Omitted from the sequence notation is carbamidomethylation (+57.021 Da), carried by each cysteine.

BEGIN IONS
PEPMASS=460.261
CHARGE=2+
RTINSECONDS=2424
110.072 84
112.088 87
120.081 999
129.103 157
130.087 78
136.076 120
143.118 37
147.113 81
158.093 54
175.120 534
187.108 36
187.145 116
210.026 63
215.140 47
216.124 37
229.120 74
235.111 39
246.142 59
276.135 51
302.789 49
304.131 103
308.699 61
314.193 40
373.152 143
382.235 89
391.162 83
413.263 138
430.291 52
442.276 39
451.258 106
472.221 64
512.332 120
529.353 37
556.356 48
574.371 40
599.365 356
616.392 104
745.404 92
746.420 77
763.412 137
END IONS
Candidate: (+27.99)-GAFSVVRR (prob. 90%)
Molecular formula: C40H66N14O11
Theoretical neutral mass: 918.5035 Da
Matched intensity: 72%
Bond coverage: 5 of 7
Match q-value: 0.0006
Precursor neutral mass: 918.507 Da
Residues whose order the peaks leave open: G1-A2, V6-R7
Assignments:
120.081	Imm-F
175.120	y1+
599.365	y5-NH3+
373.152	b4-H2O+
413.263	y3-NH3+
512.332	y4-NH3+
451.258	precursor-H2O++
616.392	y5+
304.131	b3+
745.404	b7+
382.235	y6++
112.088	Imm-R-NH3
391.162	b4+
472.221	b5-H2O+
308.699	y5++
158.093	y1-NH3+
430.291	y3+
276.135	a3+
314.193	y2-NH3+
235.111	internal FS
442.276	internal SVVR
529.353	y4+
187.108	internal SV

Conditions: The study's record names Mus musculus and Rattus norvegicus. Digestion enzyme: trypsin. The fragments were produced by HCD.